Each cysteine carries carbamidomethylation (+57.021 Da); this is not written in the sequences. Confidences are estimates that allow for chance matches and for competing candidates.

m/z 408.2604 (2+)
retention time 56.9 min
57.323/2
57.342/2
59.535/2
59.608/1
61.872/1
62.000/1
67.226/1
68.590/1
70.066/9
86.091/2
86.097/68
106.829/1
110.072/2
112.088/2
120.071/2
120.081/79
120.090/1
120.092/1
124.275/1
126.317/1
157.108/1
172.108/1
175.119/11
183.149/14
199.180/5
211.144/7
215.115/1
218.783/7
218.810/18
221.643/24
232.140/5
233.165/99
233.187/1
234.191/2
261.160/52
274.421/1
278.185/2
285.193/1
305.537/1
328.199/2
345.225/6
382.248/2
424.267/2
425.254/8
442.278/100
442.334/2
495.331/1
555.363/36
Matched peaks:
70.066  Imm-P
86.097  Imm-L/I
112.088  Imm-R-NH3
120.081  Imm-F
157.108  y1-H2O
175.119  y1
183.149  int. LP-CO
211.144  int. LP
215.115  y2-NH3
221.643  y4 2+
232.140  y2
233.165  a2
261.160  b2
278.185  y5 2+
328.199  y3-NH3
345.225  y3
424.267  y4-H2O
425.254  y4-NH3
442.278  y4
555.363  y5
Matches:
  FLLPIGR 99%
Mods: none
Elemental formula: C40H66N10O8
Monoisotopic mass: 814.5065 Da
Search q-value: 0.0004
Taxon: Drosophila melanogaster

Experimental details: The sample is from Drosophila melanogaster. Sample details: material: flight muscle. Protease: trypsin. Setup: Q Exactive HF, HCD.